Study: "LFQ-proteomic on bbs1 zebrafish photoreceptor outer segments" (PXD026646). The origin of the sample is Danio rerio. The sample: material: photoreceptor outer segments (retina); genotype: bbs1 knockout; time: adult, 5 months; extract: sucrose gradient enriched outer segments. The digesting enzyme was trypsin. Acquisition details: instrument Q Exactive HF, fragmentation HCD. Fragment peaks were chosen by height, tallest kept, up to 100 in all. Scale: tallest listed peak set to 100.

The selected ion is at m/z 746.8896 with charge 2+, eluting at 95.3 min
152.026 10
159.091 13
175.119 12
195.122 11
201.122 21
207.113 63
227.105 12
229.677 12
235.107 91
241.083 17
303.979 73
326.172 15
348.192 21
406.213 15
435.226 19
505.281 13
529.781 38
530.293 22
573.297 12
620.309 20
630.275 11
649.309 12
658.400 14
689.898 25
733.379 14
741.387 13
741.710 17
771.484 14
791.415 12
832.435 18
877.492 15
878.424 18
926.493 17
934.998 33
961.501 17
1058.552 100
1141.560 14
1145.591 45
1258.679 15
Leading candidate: SFLSPEVLDVMQK, probability 0.99
Mods: none | Formula: C67H109N15O21S | Explained intensity: 55% | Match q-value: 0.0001 | Protein: Bleomycin hydrolase isoform X1 (blmh, A0AC58HA82) | Protein positions: 426-438 | Precursor neutral mass: 1491.765 Da | Order taken from the database: S1-F2, E6-L8, M11-K13
Labelled peaks: 1058.552 [y9] | 235.107 [b2] | 207.113 [a2] | 1145.591 [y10] | 529.781 [y9++] | 201.122 [internal-LS] | 348.192 [b3] | 620.309 [y5] | 435.226 [b4] | 961.501 [y8] | 406.213 [y3] | 1258.679 [y11] | 326.172 [internal-PEV] | 505.281 [y4] | 227.105 [internal-PE] | 573.297 [y10++]